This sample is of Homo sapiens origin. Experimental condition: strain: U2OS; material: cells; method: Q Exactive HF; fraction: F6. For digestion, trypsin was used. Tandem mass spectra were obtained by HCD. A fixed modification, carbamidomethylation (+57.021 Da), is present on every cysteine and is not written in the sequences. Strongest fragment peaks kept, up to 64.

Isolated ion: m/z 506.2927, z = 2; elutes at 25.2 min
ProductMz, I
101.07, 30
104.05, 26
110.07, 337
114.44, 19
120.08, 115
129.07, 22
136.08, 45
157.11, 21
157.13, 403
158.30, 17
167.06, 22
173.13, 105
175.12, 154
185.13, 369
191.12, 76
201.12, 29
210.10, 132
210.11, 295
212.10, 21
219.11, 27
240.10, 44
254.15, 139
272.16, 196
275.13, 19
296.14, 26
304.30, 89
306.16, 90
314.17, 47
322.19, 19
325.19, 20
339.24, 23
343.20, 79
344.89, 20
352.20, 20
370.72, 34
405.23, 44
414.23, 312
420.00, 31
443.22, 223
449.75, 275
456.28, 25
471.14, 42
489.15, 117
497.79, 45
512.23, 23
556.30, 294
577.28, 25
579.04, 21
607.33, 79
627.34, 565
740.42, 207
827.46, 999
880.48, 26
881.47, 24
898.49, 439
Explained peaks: y1+ +R (175.12), y2+ +M (306.16), y3+ +H (443.22), y4+ +L (556.30), y5+ +A (627.34), y5++ (314.17), y6+ +L (740.42), y6++ (370.72), y7+ +S (827.46), y7++ (414.23), y8+ +A (898.49), y8++ (449.75), b2+ +IA (185.13), b3+ +S (272.16), b5+ +LA (456.28), y1-H2O+ (157.11), y7-H2O++ (405.23), y8-H2O+ (880.48), y8-NH3+ (881.47), b3-H2O+ (254.15), a2+ (157.13), SL-CO internal (173.13), SL internal (201.12), ALH internal (322.19), ASLA internal (343.20), imm. M (104.05), imm. H (110.07)
Proposed peptide: IASLALHMR - almost certain
Molecular formula: C44H78N14O11S
Monoisotopic mass: 1010.5695 Da
Precursor error: +1.3 ppm
Protein: Zinc finger protein 569 (ZNF569, Q5MCW4)
Precursor neutral mass: 1010.571 Da